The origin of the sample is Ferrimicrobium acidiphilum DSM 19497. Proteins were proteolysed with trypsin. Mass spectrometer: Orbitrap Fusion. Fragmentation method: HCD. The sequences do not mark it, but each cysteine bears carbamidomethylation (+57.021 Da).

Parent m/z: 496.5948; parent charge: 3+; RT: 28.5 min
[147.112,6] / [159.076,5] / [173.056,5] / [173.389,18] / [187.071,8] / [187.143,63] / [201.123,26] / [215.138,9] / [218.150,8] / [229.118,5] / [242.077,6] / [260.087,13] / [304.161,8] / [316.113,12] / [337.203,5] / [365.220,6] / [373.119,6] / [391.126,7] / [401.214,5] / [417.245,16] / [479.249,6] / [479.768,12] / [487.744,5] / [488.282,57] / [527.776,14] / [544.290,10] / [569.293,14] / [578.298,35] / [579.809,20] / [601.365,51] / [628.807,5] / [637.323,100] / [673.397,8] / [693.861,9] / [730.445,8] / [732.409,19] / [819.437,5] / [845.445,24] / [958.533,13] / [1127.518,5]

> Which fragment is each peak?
{"147.11": "y1 +K", "673.40": "y5", "337.20": "y5++", "845.45": "y7 +GN[Deamidated]", "958.53": "y8 +L", "479.77": "y8++", "544.29": "y9++ +E", "579.81": "y10++ +A", "637.32": "y11++ +D", "693.86": "y12++ +L", "215.14": "b2 +TL", "628.81": "y11-NH3++", "187.14": "a2", "159.08": "internal DA-CO", "173.06": "internal GN[Deamidated]", "187.07": "internal DA", "201.12": "internal LD-CO", "229.12": "internal LD", "316.11": "internal DAE"}

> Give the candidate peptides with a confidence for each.
TLDAELGN[Deamidated]LRQEK - 95%

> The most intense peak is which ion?
The peak at m/z 637.323 comes from y11++, that is, the last 11 residues (DAELGNLRQEK), charge 2+.